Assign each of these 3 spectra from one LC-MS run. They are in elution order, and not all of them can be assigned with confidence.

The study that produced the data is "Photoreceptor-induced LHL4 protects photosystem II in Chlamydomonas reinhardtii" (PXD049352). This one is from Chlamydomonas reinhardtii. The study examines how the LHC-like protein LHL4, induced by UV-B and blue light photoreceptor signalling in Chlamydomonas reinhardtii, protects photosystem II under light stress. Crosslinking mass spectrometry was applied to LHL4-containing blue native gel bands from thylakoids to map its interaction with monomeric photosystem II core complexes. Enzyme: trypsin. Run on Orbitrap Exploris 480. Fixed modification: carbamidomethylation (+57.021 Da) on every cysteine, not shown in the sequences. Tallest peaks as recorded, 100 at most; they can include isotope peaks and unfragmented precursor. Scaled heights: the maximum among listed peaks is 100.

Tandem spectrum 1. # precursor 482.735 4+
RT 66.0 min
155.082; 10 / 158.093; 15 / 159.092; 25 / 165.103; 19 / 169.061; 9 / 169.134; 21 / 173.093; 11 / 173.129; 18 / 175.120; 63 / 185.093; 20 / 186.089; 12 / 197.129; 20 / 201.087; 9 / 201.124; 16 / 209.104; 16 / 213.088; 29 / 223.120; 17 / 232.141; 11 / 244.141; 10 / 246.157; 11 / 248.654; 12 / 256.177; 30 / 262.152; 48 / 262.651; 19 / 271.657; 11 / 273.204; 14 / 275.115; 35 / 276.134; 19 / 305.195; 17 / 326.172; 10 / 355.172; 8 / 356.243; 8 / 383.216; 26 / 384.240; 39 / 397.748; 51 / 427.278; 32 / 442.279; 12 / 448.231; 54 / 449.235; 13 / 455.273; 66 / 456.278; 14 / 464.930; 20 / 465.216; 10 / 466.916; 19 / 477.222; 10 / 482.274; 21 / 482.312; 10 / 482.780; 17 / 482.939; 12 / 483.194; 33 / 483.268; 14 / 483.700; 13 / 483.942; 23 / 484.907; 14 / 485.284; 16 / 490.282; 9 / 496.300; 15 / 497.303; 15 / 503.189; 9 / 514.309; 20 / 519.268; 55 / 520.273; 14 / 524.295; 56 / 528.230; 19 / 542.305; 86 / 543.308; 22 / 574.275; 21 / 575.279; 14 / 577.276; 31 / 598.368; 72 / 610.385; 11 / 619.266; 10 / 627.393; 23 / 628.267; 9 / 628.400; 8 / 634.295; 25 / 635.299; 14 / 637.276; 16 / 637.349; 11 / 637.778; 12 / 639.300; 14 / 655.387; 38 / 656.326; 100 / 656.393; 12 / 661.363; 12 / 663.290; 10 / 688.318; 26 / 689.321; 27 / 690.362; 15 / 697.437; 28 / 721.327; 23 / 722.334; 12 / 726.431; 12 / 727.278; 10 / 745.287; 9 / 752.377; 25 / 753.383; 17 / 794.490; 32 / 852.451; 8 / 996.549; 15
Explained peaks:
mz,ion
158.093,y(1)-17
159.092,imm W
175.120,y(1)
244.141,y(2)-18
256.177,b(2)
262.152,y(2)
271.657,b(5)(2+)
356.243,a(3)
384.240,b(3)
427.278,a(4)
448.231,y(3)
449.235,y(3) 13C
455.273,b(4)
456.278,b(4) 13C
514.309,a(5)
519.268,y(4)
520.273,y(4) 13C
524.295,b(5)-18
542.305,b(5)
543.308,b(5) 13C
627.393,a(6)
628.267,y(12)-18(2+)
628.400,a(6) 13C
634.295,y(5)
635.299,y(5) 13C
637.276,y(12)(2+)
637.778,y(12)(2+) 13C
655.387,b(6)
656.393,b(6) 13C
721.327,y(6)
722.334,y(6) 13C
726.431,b(7)
Leading candidate: RVQASLAEGASLSDAWSR + an aluminium ion in place of three protons (+23.958 Da) (site open) [fairly high]

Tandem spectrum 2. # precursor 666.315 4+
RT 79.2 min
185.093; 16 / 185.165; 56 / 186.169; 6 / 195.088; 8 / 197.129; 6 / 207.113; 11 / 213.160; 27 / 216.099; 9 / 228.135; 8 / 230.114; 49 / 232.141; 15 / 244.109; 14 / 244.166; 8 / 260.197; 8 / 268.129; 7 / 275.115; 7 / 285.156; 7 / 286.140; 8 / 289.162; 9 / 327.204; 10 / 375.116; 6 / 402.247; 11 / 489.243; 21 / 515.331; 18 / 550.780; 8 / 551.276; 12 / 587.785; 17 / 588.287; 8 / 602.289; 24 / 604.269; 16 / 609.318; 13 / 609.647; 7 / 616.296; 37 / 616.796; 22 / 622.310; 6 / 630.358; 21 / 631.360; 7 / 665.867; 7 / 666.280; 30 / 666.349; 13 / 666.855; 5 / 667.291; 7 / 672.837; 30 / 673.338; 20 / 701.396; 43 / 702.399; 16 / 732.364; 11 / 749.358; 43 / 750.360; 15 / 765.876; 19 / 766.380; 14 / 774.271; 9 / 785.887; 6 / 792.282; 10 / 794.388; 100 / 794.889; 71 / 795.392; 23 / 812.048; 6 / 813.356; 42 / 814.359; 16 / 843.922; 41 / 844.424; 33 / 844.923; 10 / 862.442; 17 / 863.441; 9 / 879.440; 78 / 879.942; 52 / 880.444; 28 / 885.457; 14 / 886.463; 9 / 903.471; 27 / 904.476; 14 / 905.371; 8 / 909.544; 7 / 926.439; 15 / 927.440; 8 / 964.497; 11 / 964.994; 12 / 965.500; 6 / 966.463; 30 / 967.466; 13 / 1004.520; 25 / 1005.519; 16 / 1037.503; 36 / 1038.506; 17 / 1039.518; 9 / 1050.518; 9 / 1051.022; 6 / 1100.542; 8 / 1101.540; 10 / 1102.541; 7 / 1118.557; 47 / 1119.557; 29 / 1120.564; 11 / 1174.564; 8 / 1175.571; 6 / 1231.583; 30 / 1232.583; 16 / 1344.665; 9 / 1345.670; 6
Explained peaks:
mz,ion
195.088,internal GH
228.135,internal AVG
230.114,b(3)
232.141,y(2)
244.109,internal GW
286.140,internal DGI
375.116,internal N[Deamidated]SGD
489.243,y(4)
587.785,y(10)(2+)
588.287,y(10)(2+) 13C
604.269,y(5)
616.296,y(11)(2+)
616.796,y(11)(2+) 13C
672.837,y(12)(2+)
673.338,y(12)(2+) 13C
732.364,y(6)
765.876,y(13)(2+)
766.380,y(13)(2+) 13C
774.271,b(9)-18
792.282,b(9)
794.388,y(14)(2+)
794.889,y(14)(2+) 13C
795.392,y(14)(2+) 13C2
843.922,y(15)(2+)
844.424,y(15)(2+) 13C
844.923,y(15)(2+) 13C2
879.440,y(7)
880.444,y(7) 13C
905.371,b(10)
964.497,y(18)(2+)
964.994,y(18)(2+) 13C
965.500,y(18)(2+) 13C2
966.463,y(8)
967.466,y(8) 13C
1037.503,y(9)
1038.506,y(9) 13C
1050.518,y(20)(2+)
1051.022,y(20)(2+) 13C
1174.564,y(10)
1175.571,y(10) 13C
1231.583,y(11)
1232.583,y(11) 13C
1344.665,y(12)
1345.670,y(12) 13C
Leading candidate: TGAMN[Deamidated]SGDGIAVGWLGHASFKDQEGR [fairly high]
Modified residues: deamidation on N5
Bond coverage: 18 of 25
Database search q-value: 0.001

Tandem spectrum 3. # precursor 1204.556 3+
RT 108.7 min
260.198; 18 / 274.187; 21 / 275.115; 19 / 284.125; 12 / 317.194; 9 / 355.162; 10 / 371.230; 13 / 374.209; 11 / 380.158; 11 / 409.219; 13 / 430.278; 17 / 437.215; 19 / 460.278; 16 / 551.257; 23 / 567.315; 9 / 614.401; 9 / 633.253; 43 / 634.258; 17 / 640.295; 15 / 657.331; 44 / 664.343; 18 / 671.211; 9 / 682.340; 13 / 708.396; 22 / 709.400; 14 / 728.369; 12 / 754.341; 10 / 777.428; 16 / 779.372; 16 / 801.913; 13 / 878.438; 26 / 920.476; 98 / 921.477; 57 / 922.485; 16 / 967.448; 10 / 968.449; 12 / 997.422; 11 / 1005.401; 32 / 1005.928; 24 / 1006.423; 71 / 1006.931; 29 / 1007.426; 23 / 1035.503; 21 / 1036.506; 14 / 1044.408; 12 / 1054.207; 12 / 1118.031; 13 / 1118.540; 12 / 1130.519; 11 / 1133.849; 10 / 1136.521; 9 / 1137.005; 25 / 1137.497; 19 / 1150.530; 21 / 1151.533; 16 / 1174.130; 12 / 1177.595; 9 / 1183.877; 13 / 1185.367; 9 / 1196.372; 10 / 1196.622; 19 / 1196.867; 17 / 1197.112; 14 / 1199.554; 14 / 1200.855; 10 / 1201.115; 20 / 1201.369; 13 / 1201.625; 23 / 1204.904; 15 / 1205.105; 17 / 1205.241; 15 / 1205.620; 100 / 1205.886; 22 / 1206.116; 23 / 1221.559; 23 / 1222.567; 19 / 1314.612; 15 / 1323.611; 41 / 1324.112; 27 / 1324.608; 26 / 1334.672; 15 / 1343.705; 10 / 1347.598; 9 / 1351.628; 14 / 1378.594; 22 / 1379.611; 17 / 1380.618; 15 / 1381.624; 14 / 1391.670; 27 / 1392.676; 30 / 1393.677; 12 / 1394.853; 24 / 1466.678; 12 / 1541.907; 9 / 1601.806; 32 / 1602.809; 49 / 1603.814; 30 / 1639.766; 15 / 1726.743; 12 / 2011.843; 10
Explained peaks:
mz,ion
260.198,y(2)
355.162,internal PAGE
371.230,y(3)-18
374.209,internal PLY
460.278,y(4)
567.315,internal PLGLAD
671.211,internal PGE[Cation:K]SFD
708.396,y(6)
709.400,y(6) 13C
920.476,y(8)
921.477,y(8) 13C
922.485,y(8) 13C2
967.448,b(11)
968.449,b(11) 13C
1035.503,y(9)
1036.506,y(9) 13C
1136.521,y(21)(2+)
1150.530,y(10)
1151.533,y(10) 13C
1177.595,b(13)
1221.559,y(11)
1222.567,y(11) 13C
1314.612,y(24)-17(2+)
1323.611,b(14)-17
1324.608,b(14)-17 13C
1334.672,y(12)
1391.670,y(13)
1392.676,y(13) 13C
1393.677,y(13) 13C2
1601.806,y(15)
1602.809,y(15) 13C
1603.814,y(15) 13C2
Leading candidate: VNGGPAGEGLDPLYPGESFDPLGLADDPDTFAELK with a potassium ion in place of a proton (+37.956 Da); the site is not settled [low]